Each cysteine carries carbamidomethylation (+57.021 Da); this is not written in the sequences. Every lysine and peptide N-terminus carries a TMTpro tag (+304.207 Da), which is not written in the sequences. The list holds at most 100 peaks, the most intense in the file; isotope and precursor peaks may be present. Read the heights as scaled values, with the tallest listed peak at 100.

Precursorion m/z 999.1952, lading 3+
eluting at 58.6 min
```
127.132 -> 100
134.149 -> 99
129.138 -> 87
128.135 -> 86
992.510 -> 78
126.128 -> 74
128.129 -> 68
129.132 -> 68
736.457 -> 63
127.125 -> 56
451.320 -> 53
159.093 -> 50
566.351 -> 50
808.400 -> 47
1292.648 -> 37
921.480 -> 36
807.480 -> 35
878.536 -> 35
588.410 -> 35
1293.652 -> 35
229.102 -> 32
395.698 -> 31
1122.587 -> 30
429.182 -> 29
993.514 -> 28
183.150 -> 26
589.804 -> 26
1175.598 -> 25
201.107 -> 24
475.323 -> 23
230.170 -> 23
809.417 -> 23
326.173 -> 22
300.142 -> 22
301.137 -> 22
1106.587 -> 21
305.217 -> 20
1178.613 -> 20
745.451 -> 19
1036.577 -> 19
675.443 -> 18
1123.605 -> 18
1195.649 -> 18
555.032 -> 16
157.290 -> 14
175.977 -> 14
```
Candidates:
1) QCNTLAWNPLDSNWLAAGLDK: 99%
Modified residues: only the fixed ones; Elemental formula: C121[13C]14H209N31[15N]4O39S; Calculated mass: 2994.5519 Da; Mass error: +4.0 ppm; Protein match: GATOR2 complex protein MIOS (Mios, Q8VE19); Residues: 115-135; Organism: Mus musculus
Ions assigned:
  126.128 reporter
  127.125 reporter
  127.132 reporter
  128.129 reporter
  128.135 reporter
  129.132 reporter
  129.138 reporter
  134.149 reporter
  159.093 immonium W
  305.217 cleaved tag
  326.173 internal-PLD
  451.320 y1
  566.351 y2
  736.457 y4
  807.480 y5
  808.400 b4
  878.536 y6
  921.480 b5
  992.510 b6
  993.514 b6 13C
  1178.613 b7
  1292.648 b8
  1293.652 b8 13C

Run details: Origin (species): Mus musculus. Sample details: material: medial prefrontal cortex. Proteolytic enzyme: trypsin. What were the spectra measured on? Orbitrap Fusion Lumos.